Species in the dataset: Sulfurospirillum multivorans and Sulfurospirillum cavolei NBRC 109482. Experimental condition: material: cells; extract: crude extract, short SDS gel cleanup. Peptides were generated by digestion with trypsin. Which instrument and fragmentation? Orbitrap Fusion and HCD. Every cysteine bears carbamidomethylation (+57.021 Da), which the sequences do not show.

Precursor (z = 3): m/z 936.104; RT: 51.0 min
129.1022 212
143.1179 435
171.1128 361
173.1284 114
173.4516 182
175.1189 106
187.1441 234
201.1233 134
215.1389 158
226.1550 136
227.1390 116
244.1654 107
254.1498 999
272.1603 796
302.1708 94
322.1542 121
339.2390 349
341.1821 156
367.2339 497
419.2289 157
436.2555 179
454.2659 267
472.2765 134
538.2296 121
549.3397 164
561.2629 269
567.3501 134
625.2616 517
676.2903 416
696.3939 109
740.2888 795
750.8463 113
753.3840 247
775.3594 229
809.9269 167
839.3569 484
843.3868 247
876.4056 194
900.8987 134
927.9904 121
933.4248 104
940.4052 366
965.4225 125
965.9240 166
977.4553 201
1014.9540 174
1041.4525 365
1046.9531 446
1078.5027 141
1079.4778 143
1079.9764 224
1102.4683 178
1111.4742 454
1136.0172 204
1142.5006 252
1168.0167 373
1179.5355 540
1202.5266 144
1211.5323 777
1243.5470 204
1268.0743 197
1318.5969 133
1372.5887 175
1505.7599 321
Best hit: GLTLSLEYEDGQKETTTTVDSSEM(ox)R, probability 0.99
Molecular formula: C115H188N30O49S
Theoretical neutral mass: 2805.2862 Da
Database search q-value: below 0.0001
Protein: Outer membrane porin (SMUL_0926, A0AA86AMI0)
Organism: Sulfurospirillum multivorans
Observed mass: 2805.290 Da
Annotation: 175.1189 = y1 | 322.1542 = y2 | 538.2296 = y4 | 625.2616 = y5 | 740.2888 = y6 | 839.3569 = y7 | 940.4052 = y8 | 1041.4525 = y9 | 1142.5006 = y10 | 1243.5470 = y11 | 1372.5887 = y12 | 750.8463 = y13^2 | 843.3868 = y15^2 | 900.8987 = y16^2 | 965.4225 = y17^2 | 1046.9531 = y18^2 | 1111.4742 = y19^2 | 1168.0167 = y20^2 | 1211.5323 = y21^2 | 1268.0743 = y22^2 | 1318.5969 = y23^2 | 171.1128 = b2 | 272.1603 = b3 | 472.2765 = b5 | 561.2629 = y5-CH4SO | 676.2903 = y6-CH4SO | 775.3594 = y7-CH4SO | 876.4056 = y8-CH4SO | 977.4553 = y9-CH4SO | 1078.5027 = y10-CH4SO | 933.4248 = y17-CH4SO^2 | 1014.9540 = y18-CH4SO^2 | 1079.4778 = y19-CH4SO^2 | 1102.4683 = y19-H2O^2 | 1136.0172 = y20-CH4SO^2 | 1179.5355 = y21-CH4SO^2 | 1202.5266 = y21-H2O^2 | 254.1498 = b3-H2O | 367.2339 = b4-H2O | 454.2659 = b5-H2O | 567.3501 = b6-H2O | 696.3939 = b7-H2O | 143.1179 = a2 | 244.1654 = a3 | 173.1284 = int LS-CO | 187.1441 = int LT-CO | 201.1233 = int LS | 215.1389 = int LT | 302.1708 = int TLS | 965.9240 = y17^2 iso1 | 1079.9764 = y19-CH4SO^2 iso1